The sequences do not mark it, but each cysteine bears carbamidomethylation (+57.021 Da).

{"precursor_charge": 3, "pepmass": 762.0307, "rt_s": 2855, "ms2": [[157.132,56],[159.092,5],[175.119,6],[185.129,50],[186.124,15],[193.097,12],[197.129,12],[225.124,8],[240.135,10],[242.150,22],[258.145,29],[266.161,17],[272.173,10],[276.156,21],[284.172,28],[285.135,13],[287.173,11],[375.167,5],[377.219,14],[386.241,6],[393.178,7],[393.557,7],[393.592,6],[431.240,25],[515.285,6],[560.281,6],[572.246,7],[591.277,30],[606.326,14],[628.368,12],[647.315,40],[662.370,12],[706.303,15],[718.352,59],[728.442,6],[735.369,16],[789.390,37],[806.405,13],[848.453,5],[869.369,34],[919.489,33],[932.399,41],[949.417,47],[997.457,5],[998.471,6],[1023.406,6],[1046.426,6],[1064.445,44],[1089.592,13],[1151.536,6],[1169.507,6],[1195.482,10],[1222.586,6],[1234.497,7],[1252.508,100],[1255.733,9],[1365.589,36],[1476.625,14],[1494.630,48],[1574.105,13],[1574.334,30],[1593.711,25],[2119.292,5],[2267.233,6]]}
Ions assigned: 284.172 y2, 431.240 y3, 560.281 y4, 647.315 y5, 718.352 y6, 789.390 y7, 949.417 y8, 1064.445 y9, 1195.482 y10, 1252.508 y11, 1365.589 y12, 1494.630 y13, 1593.711 y14, 185.129 b2, 242.150 b3, 919.489 b9, 1089.592 b11, 266.161 y2-H2O, 932.399 y8-NH3, 1046.426 y9-H2O, 1234.497 y11-H2O, 1476.625 y13-H2O, 157.132 a2, 186.124 int. GK, 285.135 int. FH, 287.173 int. TGK, 386.241 int. TGKV, 393.178 int. AGYT
Match: IAGYTGKVEIGMDCAASEFHK [near certain, 99%]
PTMs: only the fixed ones; Chemical formula: C99H154N26O32S2; Theoretical neutral mass: 2283.0664 Da; Intensity explained: 66%; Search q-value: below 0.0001; Order taken from the database: I1-A2, Y4-K7, H20-K21

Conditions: Species of origin: Schistosoma mansoni. Conditions of this sample: material: esophageal fragment; time: adult, 45 days after mouse infection. Proteins were digested with trypsin.